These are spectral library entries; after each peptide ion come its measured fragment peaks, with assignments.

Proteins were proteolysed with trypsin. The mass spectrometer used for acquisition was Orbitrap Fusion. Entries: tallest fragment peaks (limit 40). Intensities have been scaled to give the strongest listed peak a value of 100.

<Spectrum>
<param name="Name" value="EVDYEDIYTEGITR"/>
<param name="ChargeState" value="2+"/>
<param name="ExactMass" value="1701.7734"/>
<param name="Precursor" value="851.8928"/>
<mz_array>173.451 175.118 183.112 201.122 211.107 229.117 251.102 276.166 279.096 293.112 326.134 327.202 344.145 408.139 446.272 461.203 479.213 489.198 523.165 575.312 618.241 636.255 676.362 733.267 751.281 781.712 821.405 827.442 839.424 843.399 945.511 952.508 1067.535 1101.584 1190.597 1196.575 1262.602 1359.638 1360.642 1474.664</mz_array>
<intensity_array>13.3 7.0 12.7 28.4 11.3 5.0 15.2 9.1 8.2 6.9 20.7 4.8 14.1 14.8 25.1 13.2 5.3 10.8 13.0 14.7 6.0 7.3 38.0 9.2 5.9 4.8 4.1 5.3 100.0 4.3 14.2 32.0 57.1 4.9 4.2 43.8 8.7 13.0 13.4 21.2</intensity_array>
<label>"" "y1" "" "a2" "b2-18" "b2" "internal DY-28" "y2" "internal DY" "internal YE" "b3-18" "" "b3" "internal DYE" "y4" "" "" "b4-18" "internal DYED" "y5" "b5-18" "b5" "y6" "b6-18" "b6" "" "y7-18" "" "y7" "" "" "y8" "y9" "" "" "y10" "" "y11" "y11 13C" "y12"</label>
</Spectrum>
Posterior probability: 0.99

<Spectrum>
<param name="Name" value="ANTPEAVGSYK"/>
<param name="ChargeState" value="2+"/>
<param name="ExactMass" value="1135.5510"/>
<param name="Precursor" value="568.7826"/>
<mz_array>129.102 141.066 147.113 153.102 169.060 181.097 186.087 199.107 216.097 224.103 225.097 227.102 241.129 242.113 259.140 269.124 270.108 287.135 298.140 310.140 310.176 397.208 416.712 425.719 454.230 467.238 476.243 515.746 524.259 551.265 553.299 559.778 624.334 704.320 735.369 753.377 763.361 832.418 850.429 951.477</mz_array>
<intensity_array>6.4 4.5 4.9 2.8 10.9 2.9 46.0 2.9 4.7 2.8 2.1 4.6 8.7 2.2 3.1 4.4 4.7 22.4 3.7 5.1 3.6 4.8 2.4 55.7 23.7 49.5 20.8 3.6 15.4 14.4 12.4 16.7 20.6 2.4 2.7 15.5 2.4 3.9 100.0 16.4</intensity_array>
<label>"y1-18" "" "y1" "" "b2-17" "internal TP-18" "b2" "internal TP" "internal NT" "" "" "internal PE" "" "" "a3" "b3-18" "b3-17" "b3" "internal PEA" "" "y2" "y3" "y8-18^2+" "y8^2+" "y4" "y9-18^2+" "y9^2+" "" "y10-18^2+" "" "y5" "parent-18^2+" "y6" "" "y7-18" "y7" "" "y8-18" "y8" "y9"</label>
</Spectrum>
Posterior probability: 0.99

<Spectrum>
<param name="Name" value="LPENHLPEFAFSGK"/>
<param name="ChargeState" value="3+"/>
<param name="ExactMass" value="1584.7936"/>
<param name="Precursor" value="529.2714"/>
<mz_array>136.075 147.112 157.133 173.423 187.107 192.102 196.071 199.108 199.180 201.124 215.138 227.102 237.123 291.166 296.146 399.261 404.569 404.902 438.744 441.722 466.730 475.733 476.254 478.206 491.578 492.247 494.652 509.270 563.293 591.288 605.848 606.348 656.338 679.336 679.849 700.364 728.379 736.861 785.380 882.437</mz_array>
<intensity_array>50.4 24.0 18.8 33.9 18.0 22.4 22.4 16.5 22.9 16.1 16.1 17.3 16.3 16.8 25.1 17.1 17.6 22.5 19.3 74.5 15.7 25.1 19.3 27.9 30.3 19.3 22.7 18.4 31.1 73.0 16.8 23.4 27.8 27.0 16.5 21.5 31.2 71.5 21.2 100.0</intensity_array>
<label>"" "y1" "" "" "y2-17" "" "" "internal PE-28" "" "" "" "internal PE" "" "y3" "b5^2+" "" "" "" "" "y8^2+" "" "" "" "internal PENH" "y13^3+" "y5-17" "" "y5" "a5" "b5" "" "" "y6" "y12-18^2+" "" "" "" "y13^2+" "y7" "y8"</label>
</Spectrum>
Posterior probability: 0.99

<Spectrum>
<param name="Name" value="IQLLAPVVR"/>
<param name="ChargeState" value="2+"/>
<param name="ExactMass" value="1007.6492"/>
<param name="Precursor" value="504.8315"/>
<mz_array>120.080 129.102 130.065 130.086 131.118 136.075 143.117 144.101 147.112 171.113 173.128 175.119 201.123 225.123 242.150 258.145 288.203 312.179 397.252 411.247 435.274 439.288 452.763 470.311 524.333 539.357 541.349 571.302 603.355 621.794 637.424 654.435 699.840 724.438 743.447 767.520 793.497 807.448 808.452 838.445</mz_array>
<intensity_array>26.2 45.0 18.3 11.0 7.9 27.3 15.2 19.8 10.4 12.7 100.0 36.5 26.2 8.1 30.0 14.1 7.5 25.8 9.0 26.7 24.8 9.6 8.5 9.9 32.2 7.5 14.9 12.7 24.3 13.4 11.3 24.4 28.1 9.2 12.3 45.7 21.2 19.1 21.9 14.3</intensity_array>
<label>"" "" "" "" "" "" "" "" "" "" "" "y1" "" "b2-17" "b2" "" "" "" "" "" "" "" "" "y4" "" "b5" "y5" "" "" "" "" "y6" "" "" "" "y7" "" "" "" ""</label>
</Spectrum>
Posterior probability: 0.99

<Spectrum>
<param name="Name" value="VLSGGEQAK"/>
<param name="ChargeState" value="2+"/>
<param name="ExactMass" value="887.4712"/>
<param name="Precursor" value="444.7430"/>
<mz_array>129.102 130.086 147.113 167.055 173.451 175.119 185.164 187.071 201.123 213.159 218.149 246.181 328.197 329.183 329.660 331.125 346.208 348.151 359.028 386.203 393.192 428.227 429.087 435.737 441.171 459.183 475.251 512.208 530.220 532.270 558.305 589.292 641.331 642.336 658.313 659.301 676.323 686.307 771.393 789.405</mz_array>
<intensity_array>8.9 2.6 6.7 2.7 4.1 5.3 76.9 1.8 2.6 25.3 8.3 5.4 2.2 3.8 1.7 3.6 3.9 1.8 28.1 5.9 2.8 2.1 2.2 4.6 1.8 3.3 1.9 1.8 4.3 5.4 2.7 13.1 3.4 6.9 2.9 2.5 100.0 4.3 2.1 10.7</intensity_array>
<label>"y1-18" "y1-17" "y1" "" "" "" "a2" "internal GE" "y2-17" "b2" "y2" "" "y3-18" "y3-17" "y7-18^2+" "internal SGGE" "y3" "" "" "y8-18^2+" "" "" "" "parent-18^2+" "" "" "y4" "" "" "y5" "" "y6" "" "" "y7-18" "y7-17" "y7" "" "y8-18" "y8"</label>
</Spectrum>
Posterior probability: 0.99